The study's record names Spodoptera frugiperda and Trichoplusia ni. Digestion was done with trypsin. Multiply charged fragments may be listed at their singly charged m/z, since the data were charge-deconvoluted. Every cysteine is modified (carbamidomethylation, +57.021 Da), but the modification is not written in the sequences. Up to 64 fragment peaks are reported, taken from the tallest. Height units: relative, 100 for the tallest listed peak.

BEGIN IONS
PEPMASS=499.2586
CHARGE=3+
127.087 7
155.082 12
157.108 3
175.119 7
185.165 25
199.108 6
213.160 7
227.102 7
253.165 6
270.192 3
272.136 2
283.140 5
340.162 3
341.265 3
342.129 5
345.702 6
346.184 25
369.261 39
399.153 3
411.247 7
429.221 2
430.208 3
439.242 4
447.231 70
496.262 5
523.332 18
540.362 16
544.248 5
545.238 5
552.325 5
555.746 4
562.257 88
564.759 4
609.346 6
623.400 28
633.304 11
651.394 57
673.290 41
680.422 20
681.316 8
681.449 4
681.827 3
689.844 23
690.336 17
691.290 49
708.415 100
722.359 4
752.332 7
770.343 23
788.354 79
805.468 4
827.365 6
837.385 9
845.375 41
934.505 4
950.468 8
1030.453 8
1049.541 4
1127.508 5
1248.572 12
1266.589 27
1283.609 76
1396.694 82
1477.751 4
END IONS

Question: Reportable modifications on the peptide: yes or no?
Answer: Modifications to report: none.

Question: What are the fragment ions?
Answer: y1+ +R (175.119) | y3+ +GN (346.184) | y4+ +T (447.231) | y5+ +D (562.257) | y7+ +PE (788.354) | y8+ +G (845.375) | y10+ +GQ (1030.453) | y11+ +P (1127.508) | y12+ +R (1283.609) | y13+ +L (1396.694) | b2+ +VL (213.160) | b3+ +R (369.261) | b5+ +PG (523.332) | b6+ +Q (651.394) | b7+ +G (708.415) | b8+ +P (805.468) | b9+ +E (934.505) | b10+ +D (1049.541) | y1-H2O+ (157.108) | y2-NH3+ (272.136) | y4-H2O+ (429.221) | y4-NH3+ (430.208) | y5-H2O+ (544.248) | y6-H2O+ (673.290) | y7-H2O+ (770.343) | y8-H2O+ (827.365) | y11-NH3++ (555.746) | y12-NH3+ (1266.589) | y12-H2O++ (633.304) | y13-H2O++ (689.844) | y13-NH3++ (690.336) | b5-H2O++ (253.165) | a2+ (185.165) | a3+ (341.265) | a6+ (623.400) | a7+ (680.422) | int. PG-CO (127.087) | int. PG (155.082) | int. PE-CO (199.108) | int. PE (227.102) | int. LR (270.192) | int. PGQ (283.140) | int. PGQG (340.162) | int. PED (342.129) | int. GPED (399.153) | int. RPGQ (439.242)

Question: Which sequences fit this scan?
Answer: VLRPGQGPEDTGNR
Estimated confidence: very high
Next best: none

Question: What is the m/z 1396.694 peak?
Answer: The peak at m/z 1396.694 is assigned to y13+, which represents the last 13 residues (LRPGQGPEDTGNR), charge 1+.

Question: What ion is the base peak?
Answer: mz=708.415; ion=b7+; description=the first 7 residues (VLRPGQG), charge 1+

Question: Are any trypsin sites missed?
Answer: The peptide contains none.

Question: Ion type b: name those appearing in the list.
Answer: b2, b3, b5, b6, b7, b8, b9 and b10.